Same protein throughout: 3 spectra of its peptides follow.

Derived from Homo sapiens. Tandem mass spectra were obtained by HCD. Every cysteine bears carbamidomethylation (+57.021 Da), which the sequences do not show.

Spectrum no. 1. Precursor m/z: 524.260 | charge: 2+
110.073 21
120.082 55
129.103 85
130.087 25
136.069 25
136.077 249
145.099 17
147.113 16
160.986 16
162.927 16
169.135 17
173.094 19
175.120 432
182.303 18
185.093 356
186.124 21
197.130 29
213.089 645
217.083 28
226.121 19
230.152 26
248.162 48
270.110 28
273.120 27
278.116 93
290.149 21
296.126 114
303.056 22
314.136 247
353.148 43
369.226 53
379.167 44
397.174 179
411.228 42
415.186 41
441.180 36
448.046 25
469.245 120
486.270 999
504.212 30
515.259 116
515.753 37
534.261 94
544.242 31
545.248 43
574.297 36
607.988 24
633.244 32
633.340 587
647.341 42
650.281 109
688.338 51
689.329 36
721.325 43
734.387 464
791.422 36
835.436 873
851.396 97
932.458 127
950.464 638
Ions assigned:
486.270 → y4
835.436 → y7
213.089 → b2
950.464 → y8
633.340 → y5
734.387 → y6
175.120 → y1
185.093 → a2
314.136 → b3
397.174 → b4-H2O
932.458 → y8-H2O
469.245 → y4-NH3
515.259 → precursor-H2O++
296.126 → b3-H2O
120.082 → Imm-F
415.186 → b4
515.753 → precursor-NH3++
544.242 → b5-H2O
197.130 → int(PV)
217.083 → int(DT)
273.120 → y2-NH3
290.149 → y2
169.135 → int(PV-CO)
Suggested sequence: PDTTFPVDR (fairly high, 90%)

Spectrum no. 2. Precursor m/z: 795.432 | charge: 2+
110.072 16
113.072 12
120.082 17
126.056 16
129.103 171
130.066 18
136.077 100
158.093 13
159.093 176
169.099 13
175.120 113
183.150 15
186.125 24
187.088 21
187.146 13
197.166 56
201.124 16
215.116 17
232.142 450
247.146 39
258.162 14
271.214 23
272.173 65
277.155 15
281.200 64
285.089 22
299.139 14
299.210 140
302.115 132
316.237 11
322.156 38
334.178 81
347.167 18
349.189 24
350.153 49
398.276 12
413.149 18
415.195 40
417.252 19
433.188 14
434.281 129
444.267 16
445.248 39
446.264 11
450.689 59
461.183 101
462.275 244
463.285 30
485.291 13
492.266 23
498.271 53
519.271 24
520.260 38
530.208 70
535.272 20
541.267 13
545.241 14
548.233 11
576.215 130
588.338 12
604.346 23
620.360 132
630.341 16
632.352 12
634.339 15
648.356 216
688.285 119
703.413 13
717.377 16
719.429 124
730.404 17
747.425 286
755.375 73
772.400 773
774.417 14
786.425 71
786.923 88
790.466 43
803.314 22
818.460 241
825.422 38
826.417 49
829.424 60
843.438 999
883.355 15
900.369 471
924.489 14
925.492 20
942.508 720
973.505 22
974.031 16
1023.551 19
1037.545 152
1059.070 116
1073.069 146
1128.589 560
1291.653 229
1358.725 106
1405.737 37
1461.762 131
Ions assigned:
843.438 → y8
772.400 → y7
942.508 → y9
1128.589 → y10
232.142 → y2
747.425 → b6
462.275 → b4
818.460 → b7
1291.653 → y11
648.356 → b5
159.093 → Imm-W
299.210 → b3
620.360 → a5
1461.762 → y13
434.281 → a4
719.429 → a6
175.120 → y1
1358.725 → b12
136.077 → Imm-Y
786.923 → precursor-NH3++
334.178 → int(GLY)
755.375 → y7-NH3
786.425 → precursor-H2O++
281.200 → b3-H2O
350.153 → int(YW)
826.417 → y8-NH3
790.466 → a7
445.248 → b4-NH3
520.260 → int(GLYW)
825.422 → y8-H2O
322.156 → int(YW-CO)
186.125 → b2
271.214 → a3
347.167 → y3
730.404 → b6-NH3
215.116 → y2-NH3
444.267 → b4-H2O
630.341 → b5-H2O
277.155 → int(LY)
924.489 → y9-H2O
545.241 → y5-NH3
169.099 → b2-NH3
541.267 → int(PLNTD)
158.093 → y1-NH3
Suggested sequence: KGLYWVAPLNTDGR (high, 99%)

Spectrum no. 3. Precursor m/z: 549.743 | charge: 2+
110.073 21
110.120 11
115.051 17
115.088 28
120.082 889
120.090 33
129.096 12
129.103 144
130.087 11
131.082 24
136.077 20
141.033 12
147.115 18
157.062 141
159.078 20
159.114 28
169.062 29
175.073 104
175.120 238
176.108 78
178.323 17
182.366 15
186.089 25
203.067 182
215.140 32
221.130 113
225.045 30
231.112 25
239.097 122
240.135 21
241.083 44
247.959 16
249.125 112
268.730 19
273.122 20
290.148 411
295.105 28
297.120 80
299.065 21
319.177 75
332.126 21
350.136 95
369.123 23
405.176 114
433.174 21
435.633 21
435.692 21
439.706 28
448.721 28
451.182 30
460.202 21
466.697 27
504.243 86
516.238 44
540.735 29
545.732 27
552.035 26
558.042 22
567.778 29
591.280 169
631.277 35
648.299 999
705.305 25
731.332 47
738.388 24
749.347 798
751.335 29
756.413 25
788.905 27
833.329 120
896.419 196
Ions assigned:
648.299 → y6
120.082 → Imm-F
749.347 → y7
290.148 → y2
175.120 → y1
896.419 → y8
203.067 → b2
591.280 → y5
405.176 → y3
221.130 → int(FT-CO)
249.125 → int(FT)
175.073 → a2
350.136 → b3
504.243 → y4
731.332 → y7-H2O
631.277 → y6-NH3
451.182 → b4
540.735 → precursor-H2O++
439.706 → y8-H2O++
231.112 → int(FT-H2O)
131.082 → int(TG-CO)
433.174 → b4-H2O
332.126 → b3-H2O
273.122 → y2-NH3
159.078 → int(TG)
Suggested sequence: SN[Deamidated]FTGSVDDR (high, 99%)

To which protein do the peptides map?
Olfactomedin-4 (OLFM4, Q6UX06).

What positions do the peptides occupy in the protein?
SNFTGSVDDR (71-80), PDTTFPVDR (90-98), KGLYWVAPLNTDGR (285-298).

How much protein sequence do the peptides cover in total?
33/510 residues (6%).